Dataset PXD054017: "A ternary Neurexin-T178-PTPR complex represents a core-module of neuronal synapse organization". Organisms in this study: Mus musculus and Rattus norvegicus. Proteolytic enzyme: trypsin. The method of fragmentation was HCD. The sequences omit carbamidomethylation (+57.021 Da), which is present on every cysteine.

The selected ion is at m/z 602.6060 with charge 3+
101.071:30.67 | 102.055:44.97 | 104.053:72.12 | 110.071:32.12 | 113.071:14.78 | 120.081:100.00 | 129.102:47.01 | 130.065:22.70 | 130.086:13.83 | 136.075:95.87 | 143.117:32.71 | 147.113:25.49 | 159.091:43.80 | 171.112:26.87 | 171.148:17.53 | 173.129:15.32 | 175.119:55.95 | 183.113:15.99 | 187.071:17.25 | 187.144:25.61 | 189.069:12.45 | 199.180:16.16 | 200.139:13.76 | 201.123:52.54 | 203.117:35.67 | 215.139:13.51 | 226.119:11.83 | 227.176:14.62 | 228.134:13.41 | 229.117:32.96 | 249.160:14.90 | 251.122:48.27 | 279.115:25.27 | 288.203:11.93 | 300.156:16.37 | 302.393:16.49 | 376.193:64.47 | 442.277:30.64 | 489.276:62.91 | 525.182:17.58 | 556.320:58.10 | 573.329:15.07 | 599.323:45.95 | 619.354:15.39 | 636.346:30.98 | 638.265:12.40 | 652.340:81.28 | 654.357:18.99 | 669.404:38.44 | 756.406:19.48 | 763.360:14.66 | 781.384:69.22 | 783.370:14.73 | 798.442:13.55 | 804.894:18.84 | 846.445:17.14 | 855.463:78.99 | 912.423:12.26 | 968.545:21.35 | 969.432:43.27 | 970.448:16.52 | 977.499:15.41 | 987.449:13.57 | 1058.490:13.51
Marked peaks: 175.12 -> y1 +R, 376.19 -> y3 +SN, 489.28 -> y4 +L, 652.34 -> y5 +Y, 781.38 -> y6 +E, 912.42 -> y7 +M, 279.12 -> b2 +FM, 525.18 -> b4 +MD, 638.27 -> b5 +I, 251.12 -> a2, 300.16 -> DIA internal, 101.07 -> Q immonium, 102.06 -> E immonium, 104.05 -> M immonium, 120.08 -> F immonium, 136.08 -> Y immonium
Proposed peptides:
  FMMDIAQGMEYLSNR | 99%
Theoretical neutral mass: 1804.7946 Da
Precursor mass error: +0.8 ppm
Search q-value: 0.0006
Source protein: Tyrosine-protein kinase Mer (Mertk, Q60805)
Location: 698-712
Protein's organism: Mus musculus
Neutral mass: 1804.796 Da
Order taken from the database: F1-M2, M3-D4, A6-G8, S13-N14